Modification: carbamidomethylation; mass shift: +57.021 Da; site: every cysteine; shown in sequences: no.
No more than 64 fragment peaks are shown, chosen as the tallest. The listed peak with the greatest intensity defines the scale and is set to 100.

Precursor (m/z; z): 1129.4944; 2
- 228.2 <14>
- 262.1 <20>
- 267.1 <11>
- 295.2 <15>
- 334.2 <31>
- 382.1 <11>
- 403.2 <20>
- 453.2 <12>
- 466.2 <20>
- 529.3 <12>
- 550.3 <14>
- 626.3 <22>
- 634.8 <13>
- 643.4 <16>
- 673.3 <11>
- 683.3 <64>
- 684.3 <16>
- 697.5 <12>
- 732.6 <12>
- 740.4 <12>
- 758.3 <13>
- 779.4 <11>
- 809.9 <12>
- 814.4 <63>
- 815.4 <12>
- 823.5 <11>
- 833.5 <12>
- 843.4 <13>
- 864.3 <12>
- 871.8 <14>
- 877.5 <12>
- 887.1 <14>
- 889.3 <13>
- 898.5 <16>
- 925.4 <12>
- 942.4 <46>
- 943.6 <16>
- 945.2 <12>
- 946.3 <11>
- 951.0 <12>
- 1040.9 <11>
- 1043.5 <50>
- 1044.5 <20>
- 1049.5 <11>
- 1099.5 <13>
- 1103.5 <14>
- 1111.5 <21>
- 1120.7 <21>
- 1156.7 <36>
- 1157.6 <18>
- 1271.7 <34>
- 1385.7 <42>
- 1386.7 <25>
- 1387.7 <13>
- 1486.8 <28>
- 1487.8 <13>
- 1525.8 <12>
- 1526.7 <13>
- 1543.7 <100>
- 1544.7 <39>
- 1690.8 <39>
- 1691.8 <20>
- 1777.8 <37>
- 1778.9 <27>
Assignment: ADFFSFGTNDLTQMGCGFSR
Reliability: high
Chemical formula: C98H140N26O32S2; Matched intensity: 69%; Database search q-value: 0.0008; Protein: Pyruvate, phosphate dikinase (Tb11.02.4150, Q385E1); Residues: 785-804; Taxon: Trypanosoma brucei; Order not fixed by the main ion series: A1-F3, G17-F18, S19-R20
Annotated peaks:
y2: 262.1
b3: 334.2
a4: 453.2
y4: 466.2
b5-H2O: 550.3
y5: 626.3
y6: 683.3
y6 iso1: 684.3
b6-H2O: 697.5
y7: 814.4
y7 iso1: 815.4
y8-NH3: 925.4
y8: 942.4
y8 iso1: 943.6
y9: 1043.5
y9 iso1: 1044.5
p-H2O²⁺: 1120.7
y10: 1156.7
y10 iso1: 1157.6
y11: 1271.7
y12: 1385.7
y12 iso1: 1386.7
y13: 1486.8
y13 iso1: 1487.8
y14-H2O: 1525.8
y14-NH3: 1526.7
y14: 1543.7
y14 iso1: 1544.7
y15: 1690.8
y15 iso1: 1691.8
y16: 1777.8
y16 iso1: 1778.9

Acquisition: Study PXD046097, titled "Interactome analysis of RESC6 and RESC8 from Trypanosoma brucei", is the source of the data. The biological material was derived from Trypanosoma brucei. The sample: strain: procyclic form 29-13; material: mitochondrial extract; extract: streptavidin pulldown of biotinylated proteins; genotype: RESC6-TurboID, RESC14 RNAi. Proteins were proteolysed with trypsin. The peptide ions were fragmented by HCD; the mass spectrometer was Orbitrap Fusion Lumos. Expect fragment mass errors of up to 0.5 m/z.